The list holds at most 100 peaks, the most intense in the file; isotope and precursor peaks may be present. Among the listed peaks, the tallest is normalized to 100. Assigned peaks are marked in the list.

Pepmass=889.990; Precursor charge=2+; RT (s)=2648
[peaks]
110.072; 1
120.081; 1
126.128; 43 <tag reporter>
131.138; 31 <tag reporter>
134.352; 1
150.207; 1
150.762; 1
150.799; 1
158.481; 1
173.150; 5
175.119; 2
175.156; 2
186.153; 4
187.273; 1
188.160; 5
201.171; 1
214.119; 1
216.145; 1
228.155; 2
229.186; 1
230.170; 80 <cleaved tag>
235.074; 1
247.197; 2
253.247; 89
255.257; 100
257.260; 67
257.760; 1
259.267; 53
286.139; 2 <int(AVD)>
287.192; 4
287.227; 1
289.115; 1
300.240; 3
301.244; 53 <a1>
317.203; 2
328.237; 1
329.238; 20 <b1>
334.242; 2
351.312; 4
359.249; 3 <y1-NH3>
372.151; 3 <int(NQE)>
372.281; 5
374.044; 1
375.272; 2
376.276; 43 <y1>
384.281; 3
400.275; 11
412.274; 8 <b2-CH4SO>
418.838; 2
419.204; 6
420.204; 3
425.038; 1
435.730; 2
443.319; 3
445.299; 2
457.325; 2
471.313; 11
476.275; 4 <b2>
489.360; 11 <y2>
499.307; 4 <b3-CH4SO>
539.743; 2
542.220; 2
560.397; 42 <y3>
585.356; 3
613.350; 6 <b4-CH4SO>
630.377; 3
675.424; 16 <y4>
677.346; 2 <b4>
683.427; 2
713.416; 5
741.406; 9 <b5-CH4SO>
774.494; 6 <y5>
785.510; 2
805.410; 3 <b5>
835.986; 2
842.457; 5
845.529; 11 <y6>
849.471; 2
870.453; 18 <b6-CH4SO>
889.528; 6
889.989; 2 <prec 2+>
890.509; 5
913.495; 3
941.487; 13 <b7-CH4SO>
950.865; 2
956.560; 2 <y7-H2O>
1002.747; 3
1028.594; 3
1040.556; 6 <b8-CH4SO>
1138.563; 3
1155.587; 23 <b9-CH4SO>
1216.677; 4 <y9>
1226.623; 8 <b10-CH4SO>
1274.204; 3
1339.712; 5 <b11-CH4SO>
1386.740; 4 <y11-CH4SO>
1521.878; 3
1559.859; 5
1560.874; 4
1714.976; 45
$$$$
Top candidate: (tmt)-VM(ox)SNQEAVDAIK(tmt)
Estimated probability: 0.99
Molecular formula: C70[13C]8H133N17[15N]2O25S
Calculated mass: 1777.9650 Da
Bond coverage: 11 of 11
From protein: protein-serine/threonine phosphatase (KIW84_044255, A0A9D4XI04)
Position in protein: 243-254
Protein's organism: Pisum sativum
Order not fixed by the main ion series: none

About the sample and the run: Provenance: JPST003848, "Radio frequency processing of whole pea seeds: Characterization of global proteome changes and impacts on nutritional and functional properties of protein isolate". Organism: Lathyrus oleraceus subsp. oleraceus. Sample conditions: material: seed protein isolate. The protein sample was treated with trypsin for digestion. The data come from Q Exactive.